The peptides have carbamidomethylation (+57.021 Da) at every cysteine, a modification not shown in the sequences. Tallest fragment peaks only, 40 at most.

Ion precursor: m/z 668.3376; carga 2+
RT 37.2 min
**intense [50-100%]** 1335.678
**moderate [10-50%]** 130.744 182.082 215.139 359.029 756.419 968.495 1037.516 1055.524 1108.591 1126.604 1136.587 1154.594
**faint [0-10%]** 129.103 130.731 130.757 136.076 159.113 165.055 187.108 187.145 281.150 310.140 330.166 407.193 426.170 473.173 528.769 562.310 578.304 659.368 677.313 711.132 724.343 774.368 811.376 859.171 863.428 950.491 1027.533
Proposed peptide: RKYGGPPPDSVY
ID confidence: confident
Modifications: none
Calculated monoisotopic mass: 1334.6619 Da
Precursor error: -0.9 ppm
Intensity explained: 77%
Matched peaks: 136.076 (Y immonium); 159.113 (internal SV-CO); 182.082 (y1+); 187.108 (internal SV); 281.150 (y2+); 310.140 (internal PPD); 407.193 (internal PPPD); 562.310 (b5+); 659.368 (b6+); 677.313 (y6+); 756.419 (b7+); 774.368 (y7+); 950.491 (b9-H2O+); 968.495 (b9+); 1027.533 (a10+); 1037.516 (b10-H2O+); 1055.524 (b10+); 1126.604 (a11+); 1136.587 (b11-H2O+); 1154.594 (b11+); 1335.678 (precursor+)

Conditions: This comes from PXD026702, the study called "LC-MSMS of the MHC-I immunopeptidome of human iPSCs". Derived from Homo sapiens. Digestion enzyme: none used. Instrument: Q Exactive HF.